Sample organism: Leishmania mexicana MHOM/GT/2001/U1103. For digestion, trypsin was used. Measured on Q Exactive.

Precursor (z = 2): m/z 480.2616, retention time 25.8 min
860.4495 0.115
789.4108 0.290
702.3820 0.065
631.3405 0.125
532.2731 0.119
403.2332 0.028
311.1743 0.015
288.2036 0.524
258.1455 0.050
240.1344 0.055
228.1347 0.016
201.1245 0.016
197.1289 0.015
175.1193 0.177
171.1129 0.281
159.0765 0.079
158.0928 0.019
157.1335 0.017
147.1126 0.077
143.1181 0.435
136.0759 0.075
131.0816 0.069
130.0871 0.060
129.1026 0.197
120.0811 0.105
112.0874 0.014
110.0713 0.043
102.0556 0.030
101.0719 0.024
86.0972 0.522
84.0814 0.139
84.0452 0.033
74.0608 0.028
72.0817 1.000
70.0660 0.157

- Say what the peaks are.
  175.1193 = y1 +R | 288.2036 = y2 +L | 403.2332 = y3 +D | 532.2731 = y4 +E | 631.3405 = y5 +V | 702.3820 = y6 +A | 789.4108 = y7 +S | 860.4495 = y8 +A | 171.1129 = b2 +VA | 258.1455 = b3 +S | 158.0928 = y1-NH3 | 240.1344 = b3-H2O | 311.1743 = b4-H2O | 143.1181 = a2 | 131.0816 = internal AS-CO | 159.0765 = internal AS | 72.0817 = imm. V | 84.0452 = imm. E-H2O | 86.0972 = imm. L/I | 102.0556 = imm. E | 112.0874 = imm. R-NH3

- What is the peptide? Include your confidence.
  VASAVEDLR, 0.99